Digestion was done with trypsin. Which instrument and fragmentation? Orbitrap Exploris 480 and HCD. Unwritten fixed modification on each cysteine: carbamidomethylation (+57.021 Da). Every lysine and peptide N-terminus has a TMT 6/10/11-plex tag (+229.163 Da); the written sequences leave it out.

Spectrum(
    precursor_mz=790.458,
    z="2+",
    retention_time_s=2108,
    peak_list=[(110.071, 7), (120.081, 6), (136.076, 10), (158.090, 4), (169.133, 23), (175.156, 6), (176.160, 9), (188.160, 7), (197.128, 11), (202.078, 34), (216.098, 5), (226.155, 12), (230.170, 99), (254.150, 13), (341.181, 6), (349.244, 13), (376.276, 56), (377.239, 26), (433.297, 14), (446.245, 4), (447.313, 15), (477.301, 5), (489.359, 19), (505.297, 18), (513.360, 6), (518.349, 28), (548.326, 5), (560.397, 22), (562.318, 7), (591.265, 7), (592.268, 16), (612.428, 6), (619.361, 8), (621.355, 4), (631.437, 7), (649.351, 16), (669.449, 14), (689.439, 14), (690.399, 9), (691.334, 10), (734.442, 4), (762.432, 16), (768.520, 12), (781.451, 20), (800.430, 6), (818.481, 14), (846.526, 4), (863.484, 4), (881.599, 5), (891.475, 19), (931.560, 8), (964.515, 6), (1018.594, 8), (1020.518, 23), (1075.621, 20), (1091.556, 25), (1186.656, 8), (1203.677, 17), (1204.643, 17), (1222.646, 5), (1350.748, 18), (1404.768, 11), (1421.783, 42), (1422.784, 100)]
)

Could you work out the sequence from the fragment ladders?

The 2+ precursor ion, m/z 790.458, has neutral mass 1578.901 Da.

From a start of water plus a proton (19.018), the y ions read from the C-terminal end:
y1 376.276: +357.258 = K(+229.16)
y2 489.359: +113.083 = L/I
y3 560.397: +71.038 = A
y4 689.439: +129.042 = E
y5 818.481: +129.042 = E
y6 931.560: +113.079 = L/I
y7 1018.594: +87.034 = S
y8 1075.621: +57.027 = G
y9 1203.677: +128.056 = Q
Spacing between the final y ion and MH+: 376.23 = F with the terminal +229.16

b series, read from the N-terminus, starting from a proton (1.007):
b1 377.239: +376.232 = F with the terminal +229.16
b2 505.297: +128.058 = Q
b3 562.318: +57.021 = G
b4 649.351: +87.033 = S
b5 762.432: +113.081 = L/I
b6 891.475: +129.043 = E
b7 1020.518: +129.043 = E
b8 1091.556: +71.038 = A
b9 1204.643: +113.087 = L/I
(MH+ - H2O) less the final b ion: 357.26 = K(+229.16)

So the match is FQGSLEEALK, and its mass works out to 1578.902 Da. The masses do not tell L from I, so that choice is not read from the ladders.

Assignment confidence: 0.99
Peak labels: {"376.276": "y(1)", "489.359": "y(2)", "560.397": "y(3)", "689.439": "y(4)", "818.481": "y(5)", "931.560": "y(6)", "1018.594": "y(7)", "1075.621": "y(8)", "1203.677": "y(9)", "377.239": "b(1)", "505.297": "b(2)", "562.318": "b(3)", "649.351": "b(4)", "762.432": "b(5)", "891.475": "b(6)", "1020.518": "b(7)", "1091.556": "b(8)", "1204.643": "b(9)", "1186.656": "y(9)-NH3", "349.244": "a(1)", "477.301": "a(2)", "621.355": "a(4)", "734.442": "a(5)", "863.484": "a(6)", "781.451": "parent-H2O++", "120.081": "Imm-F", "230.170": "cleaved tag"}